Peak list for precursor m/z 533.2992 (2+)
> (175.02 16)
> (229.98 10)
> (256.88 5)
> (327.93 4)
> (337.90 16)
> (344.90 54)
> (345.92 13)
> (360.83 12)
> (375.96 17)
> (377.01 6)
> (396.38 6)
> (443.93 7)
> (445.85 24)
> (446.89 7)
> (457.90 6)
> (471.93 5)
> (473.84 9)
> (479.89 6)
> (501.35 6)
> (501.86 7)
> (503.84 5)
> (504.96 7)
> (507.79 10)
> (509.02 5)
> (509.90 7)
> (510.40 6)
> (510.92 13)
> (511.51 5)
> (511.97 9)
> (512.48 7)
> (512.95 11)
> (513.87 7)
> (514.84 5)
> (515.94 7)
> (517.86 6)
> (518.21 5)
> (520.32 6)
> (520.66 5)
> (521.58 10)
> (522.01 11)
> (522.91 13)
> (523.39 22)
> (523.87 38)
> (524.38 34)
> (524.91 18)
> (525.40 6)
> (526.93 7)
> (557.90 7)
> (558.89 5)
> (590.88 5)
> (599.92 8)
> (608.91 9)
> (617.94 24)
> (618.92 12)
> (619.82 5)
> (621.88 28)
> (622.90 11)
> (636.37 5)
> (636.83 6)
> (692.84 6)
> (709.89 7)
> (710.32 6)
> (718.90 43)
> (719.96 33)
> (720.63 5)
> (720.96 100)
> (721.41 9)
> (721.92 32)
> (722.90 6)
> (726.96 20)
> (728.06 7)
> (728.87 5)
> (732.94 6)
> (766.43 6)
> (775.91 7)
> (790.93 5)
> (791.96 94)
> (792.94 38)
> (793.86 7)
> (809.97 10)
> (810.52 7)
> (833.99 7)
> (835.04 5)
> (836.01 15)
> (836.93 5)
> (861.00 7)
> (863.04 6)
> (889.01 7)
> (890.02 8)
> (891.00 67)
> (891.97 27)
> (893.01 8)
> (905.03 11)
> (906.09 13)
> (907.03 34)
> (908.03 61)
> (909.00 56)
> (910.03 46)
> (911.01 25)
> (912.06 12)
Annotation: 344.90 -> y3 or b1; 360.83 -> y6²⁺; 443.93 -> y4; 479.89 -> a2; 507.79 -> b2; 523.87 -> precursor-H2O²⁺; 557.90 -> y5; 621.88 -> b3; 622.90 -> b3 M+1; 720.96 -> y6 or b4; 791.96 -> b5; 792.94 -> b5 M+1; 891.00 -> b6; 891.97 -> b6 M+1
Proposed peptides:
- (tmt)-DYNVAVR | 90%
Molecular formula: C44[13C]4H77N12[15N]O14; Calculated mass: 1064.5817 Da; Error: +2.0 ppm; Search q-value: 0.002; Protein's organism: Homo sapiens; Order taken from the database: V4-A5

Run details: In terms of species, the sample is from Homo sapiens. The sample: material: lens capsule; fraction: 17% acetonitrile elution step. Peptides were produced with trypsin as the protease. The measurements used Orbitrap Fusion as the mass spectrometer and CID for fragmentation. Expect fragment mass errors of up to 0.5 m/z.